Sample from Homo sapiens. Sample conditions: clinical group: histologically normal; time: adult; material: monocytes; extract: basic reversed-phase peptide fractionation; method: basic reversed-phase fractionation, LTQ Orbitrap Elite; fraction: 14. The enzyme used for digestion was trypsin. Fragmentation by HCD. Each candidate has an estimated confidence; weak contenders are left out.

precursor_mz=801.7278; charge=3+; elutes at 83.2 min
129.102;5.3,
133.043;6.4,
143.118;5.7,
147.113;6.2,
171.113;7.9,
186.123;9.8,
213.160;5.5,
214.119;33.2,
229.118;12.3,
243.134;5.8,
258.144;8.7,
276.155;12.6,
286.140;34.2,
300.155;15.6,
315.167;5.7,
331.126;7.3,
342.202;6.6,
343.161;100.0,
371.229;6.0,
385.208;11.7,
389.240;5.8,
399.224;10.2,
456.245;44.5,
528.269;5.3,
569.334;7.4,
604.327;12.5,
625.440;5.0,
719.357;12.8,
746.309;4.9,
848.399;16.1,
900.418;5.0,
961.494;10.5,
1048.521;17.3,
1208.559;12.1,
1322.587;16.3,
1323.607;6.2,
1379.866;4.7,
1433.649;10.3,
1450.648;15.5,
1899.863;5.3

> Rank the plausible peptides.
(+43.01)-AVELLGDIVQNC(+57.02)SLEDSQIEK
Certainty: confident, 99%

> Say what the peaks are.
147.11 [y1], 276.16 [y2], 389.24 [y3], 604.33 [y5], 719.36 [y6], 848.40 [y7], 1048.52 [y9], 1322.59 [y11], 1450.65 [y12], 214.12 [b2], 343.16 [b3], 456.25 [b4], 569.33 [b5], 129.10 [y1-H2O], 258.14 [y2-H2O], 371.23 [y3-H2O], 186.12 [a2], 315.17 [a3], 143.12 [internal LG-CO], 171.11 [internal LG], 213.16 [internal IV], 229.12 [internal VE], 243.13 [internal EL], 286.14 [internal LGD], 331.13 [internal DSQ], 342.20 [internal VEL], 385.21 [internal GDIV], 399.22 [internal LLGD], 133.04 [immonium C(cam)]

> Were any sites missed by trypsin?
No.